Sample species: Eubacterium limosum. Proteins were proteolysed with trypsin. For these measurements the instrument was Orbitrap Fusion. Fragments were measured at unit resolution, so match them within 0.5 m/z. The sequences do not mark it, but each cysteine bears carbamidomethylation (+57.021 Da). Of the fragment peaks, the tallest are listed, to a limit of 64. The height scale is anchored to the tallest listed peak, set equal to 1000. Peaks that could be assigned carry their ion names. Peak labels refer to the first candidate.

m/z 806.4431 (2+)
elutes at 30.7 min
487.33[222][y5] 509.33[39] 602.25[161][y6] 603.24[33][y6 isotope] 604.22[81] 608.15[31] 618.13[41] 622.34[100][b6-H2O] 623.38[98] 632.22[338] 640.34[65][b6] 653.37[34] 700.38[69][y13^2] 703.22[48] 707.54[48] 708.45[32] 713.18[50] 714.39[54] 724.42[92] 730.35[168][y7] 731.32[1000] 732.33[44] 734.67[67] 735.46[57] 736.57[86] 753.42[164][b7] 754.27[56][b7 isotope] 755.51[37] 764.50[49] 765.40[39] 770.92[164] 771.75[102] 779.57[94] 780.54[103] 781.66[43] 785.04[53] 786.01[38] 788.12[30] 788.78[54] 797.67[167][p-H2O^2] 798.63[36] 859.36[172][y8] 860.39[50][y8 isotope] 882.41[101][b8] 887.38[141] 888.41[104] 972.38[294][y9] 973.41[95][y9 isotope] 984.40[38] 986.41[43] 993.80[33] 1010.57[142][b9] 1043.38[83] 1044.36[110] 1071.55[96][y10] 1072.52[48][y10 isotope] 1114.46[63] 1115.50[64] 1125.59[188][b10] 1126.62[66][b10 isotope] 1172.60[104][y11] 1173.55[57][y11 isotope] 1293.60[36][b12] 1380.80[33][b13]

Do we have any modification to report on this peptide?
No modifications to list.

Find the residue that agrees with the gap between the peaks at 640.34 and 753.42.
Gap: 113.08 | Match: leucine or isoleucine (L/I) | Residue mass: 113.08

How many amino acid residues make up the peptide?
Peptide length = 15 residues.

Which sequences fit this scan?
IVNITVLEQDPASGR
Certainty: confident

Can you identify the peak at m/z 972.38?
Ion: y9. m/z: 972.38. Corresponds to the last 9 residues (LEQDPASGR), charge 1+.

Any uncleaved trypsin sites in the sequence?
None.

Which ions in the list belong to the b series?
b6, b7, b8, b9, b10, b12 and b13.

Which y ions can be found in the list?
y5, y6, y7, y8, y9, y10, y11 and y13.